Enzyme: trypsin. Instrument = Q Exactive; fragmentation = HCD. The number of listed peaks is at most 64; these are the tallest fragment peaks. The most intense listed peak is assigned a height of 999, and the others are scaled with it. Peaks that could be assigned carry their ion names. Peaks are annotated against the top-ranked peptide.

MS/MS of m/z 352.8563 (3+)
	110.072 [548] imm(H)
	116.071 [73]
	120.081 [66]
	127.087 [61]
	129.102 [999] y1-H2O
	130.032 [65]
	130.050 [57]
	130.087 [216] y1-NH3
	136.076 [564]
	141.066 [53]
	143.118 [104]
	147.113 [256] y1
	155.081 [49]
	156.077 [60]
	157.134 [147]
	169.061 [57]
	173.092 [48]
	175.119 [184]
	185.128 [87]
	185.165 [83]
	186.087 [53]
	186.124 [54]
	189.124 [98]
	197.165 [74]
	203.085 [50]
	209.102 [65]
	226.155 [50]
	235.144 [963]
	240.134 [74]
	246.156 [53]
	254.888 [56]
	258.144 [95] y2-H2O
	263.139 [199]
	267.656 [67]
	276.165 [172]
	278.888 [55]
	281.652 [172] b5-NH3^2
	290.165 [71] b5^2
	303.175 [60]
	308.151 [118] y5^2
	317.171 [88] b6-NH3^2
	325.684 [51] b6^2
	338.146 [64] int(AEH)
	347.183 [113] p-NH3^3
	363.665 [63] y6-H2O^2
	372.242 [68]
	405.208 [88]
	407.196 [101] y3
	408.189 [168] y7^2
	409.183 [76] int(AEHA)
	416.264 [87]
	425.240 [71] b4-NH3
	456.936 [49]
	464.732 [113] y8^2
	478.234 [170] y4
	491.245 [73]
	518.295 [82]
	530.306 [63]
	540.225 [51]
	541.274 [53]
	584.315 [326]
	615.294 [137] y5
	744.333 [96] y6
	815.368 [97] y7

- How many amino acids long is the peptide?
  Residues: 9.

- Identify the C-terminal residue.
  The residue is lysine (K).

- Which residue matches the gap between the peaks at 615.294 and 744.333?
  Subtraction gives 129.039, which matches the residue mass of glutamate (E) (129.043).

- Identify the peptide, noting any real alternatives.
  KLAEHAMEK - 0.99

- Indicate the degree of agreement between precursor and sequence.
  The m/z calculates to 352.8551, so the error is +3.5 ppm.

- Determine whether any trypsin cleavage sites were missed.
  1 missed: after K1.

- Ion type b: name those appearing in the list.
  b5 and b6.